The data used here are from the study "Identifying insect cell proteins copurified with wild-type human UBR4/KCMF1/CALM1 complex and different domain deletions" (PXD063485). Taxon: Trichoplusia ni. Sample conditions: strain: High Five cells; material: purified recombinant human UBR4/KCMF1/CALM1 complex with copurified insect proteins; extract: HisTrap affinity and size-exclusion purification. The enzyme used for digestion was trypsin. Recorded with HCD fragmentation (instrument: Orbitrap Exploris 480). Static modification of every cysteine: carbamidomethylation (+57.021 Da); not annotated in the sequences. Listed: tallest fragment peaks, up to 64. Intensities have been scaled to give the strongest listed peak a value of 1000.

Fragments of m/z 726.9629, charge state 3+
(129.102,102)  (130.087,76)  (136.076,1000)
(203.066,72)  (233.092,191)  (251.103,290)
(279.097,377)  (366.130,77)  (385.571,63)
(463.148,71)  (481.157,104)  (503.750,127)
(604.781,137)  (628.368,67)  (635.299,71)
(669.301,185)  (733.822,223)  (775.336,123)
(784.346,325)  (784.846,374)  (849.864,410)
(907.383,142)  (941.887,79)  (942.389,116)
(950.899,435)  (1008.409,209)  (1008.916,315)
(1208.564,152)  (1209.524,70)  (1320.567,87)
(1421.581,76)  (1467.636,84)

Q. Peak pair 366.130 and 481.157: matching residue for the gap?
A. The spacing of 115.027 matches aspartate (D), whose residue mass is 115.027.

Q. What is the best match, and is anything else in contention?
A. YDSDMTEESDTNRSGQSEK (prob. 0.99)

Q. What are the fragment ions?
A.
129.102 → y1-H2O+
130.087 → y1-NH3+
136.076 → immonium Y
203.066 → internal DS
251.103 → a2+
279.097 → b2+
366.130 → b3+
463.148 → b4-H2O+
481.157 → b4+
503.750 → y9++
604.781 → y11++
635.299 → y6+
669.301 → y12++
733.822 → y13++
775.336 → y14-H2O++
784.346 → y14++
784.846 → y14++ M+1
849.864 → y15++
907.383 → y16++
941.887 → y17-H2O++
942.389 → y17-NH3++
950.899 → y17++
1008.409 → y18++
1008.916 → y18++ M+1
1320.567 → y12-NH3+